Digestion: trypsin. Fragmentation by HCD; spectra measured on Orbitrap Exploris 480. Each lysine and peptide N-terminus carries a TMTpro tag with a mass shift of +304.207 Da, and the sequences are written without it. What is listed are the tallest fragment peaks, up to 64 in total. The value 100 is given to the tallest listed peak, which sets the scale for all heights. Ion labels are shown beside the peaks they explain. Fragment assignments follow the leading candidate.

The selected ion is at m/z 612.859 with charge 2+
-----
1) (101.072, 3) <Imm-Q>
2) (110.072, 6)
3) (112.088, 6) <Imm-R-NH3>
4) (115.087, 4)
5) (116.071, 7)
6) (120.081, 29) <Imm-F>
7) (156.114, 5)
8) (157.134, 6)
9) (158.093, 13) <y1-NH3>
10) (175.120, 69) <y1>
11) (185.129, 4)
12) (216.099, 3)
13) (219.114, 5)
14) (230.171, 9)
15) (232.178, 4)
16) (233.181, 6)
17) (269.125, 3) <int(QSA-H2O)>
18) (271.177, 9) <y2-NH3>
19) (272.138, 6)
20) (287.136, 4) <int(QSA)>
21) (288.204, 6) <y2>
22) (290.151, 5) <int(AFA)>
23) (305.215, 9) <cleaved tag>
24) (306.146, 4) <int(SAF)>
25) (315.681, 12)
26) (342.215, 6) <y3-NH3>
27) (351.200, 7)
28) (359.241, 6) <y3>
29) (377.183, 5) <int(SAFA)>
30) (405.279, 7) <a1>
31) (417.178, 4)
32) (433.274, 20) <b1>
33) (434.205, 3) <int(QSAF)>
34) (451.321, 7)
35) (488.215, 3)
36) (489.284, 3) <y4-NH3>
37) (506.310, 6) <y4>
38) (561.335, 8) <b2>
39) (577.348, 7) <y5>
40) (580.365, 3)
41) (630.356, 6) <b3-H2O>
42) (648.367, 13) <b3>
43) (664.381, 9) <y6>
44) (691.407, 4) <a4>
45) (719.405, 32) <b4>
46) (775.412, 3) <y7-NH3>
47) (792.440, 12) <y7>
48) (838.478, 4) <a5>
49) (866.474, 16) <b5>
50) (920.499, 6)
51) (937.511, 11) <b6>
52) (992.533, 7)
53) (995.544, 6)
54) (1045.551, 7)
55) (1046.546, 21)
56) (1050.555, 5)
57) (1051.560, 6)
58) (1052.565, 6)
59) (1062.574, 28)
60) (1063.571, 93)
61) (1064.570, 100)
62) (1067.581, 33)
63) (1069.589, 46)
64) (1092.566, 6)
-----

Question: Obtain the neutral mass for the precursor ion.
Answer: From (m/z − 1.00728) × 2 we get 1223.703 Da.

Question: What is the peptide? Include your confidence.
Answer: QQSAFALR, secure

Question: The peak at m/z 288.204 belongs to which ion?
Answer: The ion y2 accounts for m/z 288.204: the last 2 residues (LR), charge 1+.

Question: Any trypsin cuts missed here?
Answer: No site was missed.

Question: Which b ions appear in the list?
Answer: b1, b2, b3, b4, b5 and b6.